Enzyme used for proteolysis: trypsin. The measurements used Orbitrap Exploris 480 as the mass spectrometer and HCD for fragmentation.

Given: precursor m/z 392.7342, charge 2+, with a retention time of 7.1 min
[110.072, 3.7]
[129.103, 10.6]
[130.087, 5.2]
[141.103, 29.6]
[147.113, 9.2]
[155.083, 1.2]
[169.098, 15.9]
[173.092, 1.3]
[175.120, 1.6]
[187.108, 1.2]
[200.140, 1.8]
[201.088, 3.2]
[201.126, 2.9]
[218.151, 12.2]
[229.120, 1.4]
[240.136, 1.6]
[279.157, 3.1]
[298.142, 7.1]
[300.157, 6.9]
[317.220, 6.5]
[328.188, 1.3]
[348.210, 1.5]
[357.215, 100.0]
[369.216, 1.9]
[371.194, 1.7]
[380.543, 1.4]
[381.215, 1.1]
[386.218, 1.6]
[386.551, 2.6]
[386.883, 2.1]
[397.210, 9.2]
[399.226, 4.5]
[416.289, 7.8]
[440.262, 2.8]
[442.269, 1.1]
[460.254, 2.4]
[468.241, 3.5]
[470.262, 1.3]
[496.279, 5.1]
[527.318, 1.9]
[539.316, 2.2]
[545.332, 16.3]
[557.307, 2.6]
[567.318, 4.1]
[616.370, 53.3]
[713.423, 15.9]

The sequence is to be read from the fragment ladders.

Precursor (2+) at m/z 392.7342: neutral mass 783.454 Da.

Beginning at water plus a proton (19.018), read the y ions from the C-terminus:
y1 147.113: +128.095 = K
y2 218.151: +71.038 = A
y3 317.220: +99.069 = V
y4 416.289: +99.069 = V
y5 545.332: +129.043 = E
y6 616.370: +71.038 = A
y7 713.423: +97.053 = P
Mass difference, last y ion to MH+: 71.04 = A

Series: b; read from: N-terminus; start: a proton (1.007):
b2 169.098: +168.091 = a gap that may be A + P (this step gives no order)
b3 240.136: +71.038 = A
b(n) 567.318: +327.182 = an unread stretch
Subtract the last b ion from the whole peptide (MH+, less water): 199.13 = a gap that may be A + K (this step gives no order)

For the matched peptide, APAEVVAK, the calculated mass is 783.449 Da.

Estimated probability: 0.99
Peak identities:
mz,ion
129.103,y1-H2O
130.087,y1-NH3
141.103,a2
147.113,y1
169.098,b2
173.092,internal AE-CO
200.140,y2-H2O
201.088,internal AE
201.126,y2-NH3
218.151,y2
229.120,internal EV
240.136,b3
298.142,internal PAE
300.157,internal AEV
317.220,y3
328.188,internal EVV
348.210,y7-H2O++
357.215,y7++
397.210,internal PAEV
399.226,internal AEVV
416.289,y4
496.279,internal PAEVV
527.318,y5-H2O
545.332,y5
567.318,b6
616.370,y6
713.423,y7